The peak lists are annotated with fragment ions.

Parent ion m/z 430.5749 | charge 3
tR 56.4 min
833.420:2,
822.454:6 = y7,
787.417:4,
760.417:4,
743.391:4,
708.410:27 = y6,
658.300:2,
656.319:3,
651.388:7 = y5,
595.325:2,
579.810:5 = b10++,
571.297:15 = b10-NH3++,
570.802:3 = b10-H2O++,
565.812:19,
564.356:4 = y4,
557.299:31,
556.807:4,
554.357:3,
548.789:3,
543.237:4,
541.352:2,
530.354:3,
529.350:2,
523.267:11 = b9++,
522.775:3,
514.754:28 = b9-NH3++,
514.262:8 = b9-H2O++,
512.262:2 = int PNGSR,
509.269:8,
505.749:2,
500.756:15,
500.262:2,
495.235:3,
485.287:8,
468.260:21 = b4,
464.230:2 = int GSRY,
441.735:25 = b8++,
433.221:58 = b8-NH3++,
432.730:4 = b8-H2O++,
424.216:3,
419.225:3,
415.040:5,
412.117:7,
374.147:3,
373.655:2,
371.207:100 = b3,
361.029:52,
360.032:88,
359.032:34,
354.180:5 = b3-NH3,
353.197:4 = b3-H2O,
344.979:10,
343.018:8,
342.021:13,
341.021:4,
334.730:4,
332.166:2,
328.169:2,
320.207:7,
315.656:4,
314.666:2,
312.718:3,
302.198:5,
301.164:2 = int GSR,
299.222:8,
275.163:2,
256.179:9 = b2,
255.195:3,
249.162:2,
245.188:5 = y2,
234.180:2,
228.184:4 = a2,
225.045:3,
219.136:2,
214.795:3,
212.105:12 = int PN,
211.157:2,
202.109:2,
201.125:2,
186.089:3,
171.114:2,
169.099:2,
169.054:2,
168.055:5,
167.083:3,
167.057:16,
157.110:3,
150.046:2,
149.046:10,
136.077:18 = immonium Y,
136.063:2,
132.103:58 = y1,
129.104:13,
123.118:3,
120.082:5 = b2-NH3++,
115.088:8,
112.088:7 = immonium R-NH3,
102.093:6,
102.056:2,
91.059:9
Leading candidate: RVDPNGSRYLL (confidence 99%)
Modifications: none | Precursor error: +10.9 ppm | Matched intensity: 47% | Cleavages seen: 9 of 10 | Protein's organism: Homo sapiens | Measured neutral mass: 1288.703 Da | Order not shown by the fragments: R1-V2

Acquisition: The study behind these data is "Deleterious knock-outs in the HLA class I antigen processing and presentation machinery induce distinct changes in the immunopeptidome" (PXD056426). Sample organism: Homo sapiens. Note that the peptides were measured with no protease digestion. The spectra come from Q Exactive HF, and fragmentation was by HCD.